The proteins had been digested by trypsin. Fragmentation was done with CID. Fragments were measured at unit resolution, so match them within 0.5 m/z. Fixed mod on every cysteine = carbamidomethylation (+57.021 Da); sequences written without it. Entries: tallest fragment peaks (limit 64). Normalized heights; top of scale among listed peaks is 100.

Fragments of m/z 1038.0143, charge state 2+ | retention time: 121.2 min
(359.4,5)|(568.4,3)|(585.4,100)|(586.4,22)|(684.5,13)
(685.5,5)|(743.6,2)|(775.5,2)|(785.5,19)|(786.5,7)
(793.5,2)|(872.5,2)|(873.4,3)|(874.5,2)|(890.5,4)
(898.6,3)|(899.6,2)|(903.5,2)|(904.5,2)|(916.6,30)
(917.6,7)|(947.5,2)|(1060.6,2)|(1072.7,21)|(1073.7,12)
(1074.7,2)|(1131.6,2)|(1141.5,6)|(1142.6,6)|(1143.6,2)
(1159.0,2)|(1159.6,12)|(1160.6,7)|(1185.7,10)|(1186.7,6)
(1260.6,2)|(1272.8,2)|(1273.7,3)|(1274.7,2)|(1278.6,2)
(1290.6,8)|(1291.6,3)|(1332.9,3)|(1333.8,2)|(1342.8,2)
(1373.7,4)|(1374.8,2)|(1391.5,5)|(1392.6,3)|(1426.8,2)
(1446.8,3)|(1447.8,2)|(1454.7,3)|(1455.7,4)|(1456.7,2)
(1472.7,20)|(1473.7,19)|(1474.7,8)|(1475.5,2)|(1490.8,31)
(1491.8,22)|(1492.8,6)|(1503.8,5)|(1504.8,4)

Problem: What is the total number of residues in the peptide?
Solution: 19 residues long.

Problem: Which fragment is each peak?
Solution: 359.4 -> y3 +ALR; 585.4 -> y5 +PE; 684.5 -> y6 +V; 785.5 -> y7 +T; 916.6 -> y8 +M; 1072.7 -> y10 +GV; 1185.7 -> y11 +L; 1332.9 -> y12 +M(ox); 1446.8 -> y13 +N; 1503.8 -> y14 +G; 890.5 -> b8; 1060.6 -> b10 +LG; 1159.6 -> b11 +V; 1290.6 -> b12 +M; 1391.5 -> b13 +T; 1490.8 -> b14 +V; 568.4 -> y5-NH3; 898.6 -> y8-H2O; 873.4 -> b8-NH3; 1142.6 -> b11-NH3; 1273.7 -> b12-NH3; 1373.7 -> b13-H2O; 1472.7 -> b14-H2O; 586.4 -> y5 isotope; 685.5 -> y6 isotope; 786.5 -> y7 isotope; 899.6 -> y8-H2O isotope; 917.6 -> y8 isotope; 1073.7 -> y10 isotope; 1143.6 -> b11-NH3 isotope; 1160.6 -> b11 isotope; 1186.7 -> y11 isotope; 1274.7 -> b12-NH3 isotope; 1291.6 -> b12 isotope; 1333.8 -> y12 isotope; 1392.6 -> b13 isotope; 1447.8 -> y13 isotope; 1491.8 -> b14 isotope; 1504.8 -> y14 isotope

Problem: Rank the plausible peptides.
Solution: VIDDEGNM(ox)LGVMTVPEALR (prob. 99%)

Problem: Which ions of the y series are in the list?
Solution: y3, y5, y6, y7, y8, y10, y11, y12, y13 and y14.

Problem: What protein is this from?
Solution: Translation initiation factor IF-3 (infC, A0A1Z3N990, Bdellovibrio bacteriovorus), residues 14 to 32.

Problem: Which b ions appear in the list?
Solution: b8, b10, b11, b12, b13 and b14.